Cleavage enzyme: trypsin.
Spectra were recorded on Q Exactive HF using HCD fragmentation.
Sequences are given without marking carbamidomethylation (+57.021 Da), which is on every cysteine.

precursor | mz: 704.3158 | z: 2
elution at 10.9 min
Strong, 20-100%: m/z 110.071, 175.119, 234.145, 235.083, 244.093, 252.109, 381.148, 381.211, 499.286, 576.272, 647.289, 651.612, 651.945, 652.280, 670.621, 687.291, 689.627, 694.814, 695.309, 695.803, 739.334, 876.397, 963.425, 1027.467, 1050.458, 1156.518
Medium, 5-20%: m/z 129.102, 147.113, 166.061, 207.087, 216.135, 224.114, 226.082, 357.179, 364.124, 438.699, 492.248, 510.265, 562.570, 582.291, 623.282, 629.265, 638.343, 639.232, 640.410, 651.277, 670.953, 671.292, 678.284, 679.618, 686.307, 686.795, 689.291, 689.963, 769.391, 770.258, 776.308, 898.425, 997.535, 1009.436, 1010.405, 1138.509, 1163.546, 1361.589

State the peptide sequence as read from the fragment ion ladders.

The 2+ precursor ion, m/z 704.3158, has neutral mass 1406.617 Da.

With water plus a proton (19.018) as the starting point, the y ladder from the C-terminus reads:
y1 147.113: +128.095 = K
y2 234.145: +87.032 = S
y3 381.211: +147.066 = F
y4 510.265: +129.054 = E
y5 638.343: +128.078 = K
y6 769.391: +131.048 = M
y7 898.425: +129.034 = E
y8 1027.467: +129.042 = E
y9 1156.518: +129.051 = E
Mass difference, last y ion to MH+: 251.11 = maybe H + N; order not shown

b ladder, read from the N-terminal end, beginning with a proton (1.007):
b2 252.109: +251.102 = maybe H + N; order not shown
b3 381.148: +129.039 = E
b5 639.232: +258.084 = maybe E + E
b6 770.258: +131.026 = M

Together the steps give {251.102}EEEMKEFSK, with each open stretch written as its mass.

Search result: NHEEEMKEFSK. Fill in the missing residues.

NH accounts for the 251.102 gap (calc. 251.102).
Calculated mass 1406.614 Da; observed 1406.617 Da.

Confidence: confident, 99%
Fragment assignments: 147.11 = y1; 234.15 = y2; 381.21 = y3; 510.27 = y4; 638.34 = y5; 769.39 = y6; 898.43 = y7; 1027.47 = y8; 1156.52 = y9; 647.29 = y10^2; 252.11 = b2; 381.15 = b3; 639.23 = b5; 770.26 = b6; 129.10 = y1-H2O; 216.14 = y2-H2O; 492.25 = y4-H2O; 1138.51 = y9-H2O; 235.08 = b2-NH3; 364.12 = b3-NH3; 1010.41 = b8-NH3; 224.11 = a2; 695.31 = precursor-H2O^2; 695.80 = precursor-NH3^2; 110.07 = imm H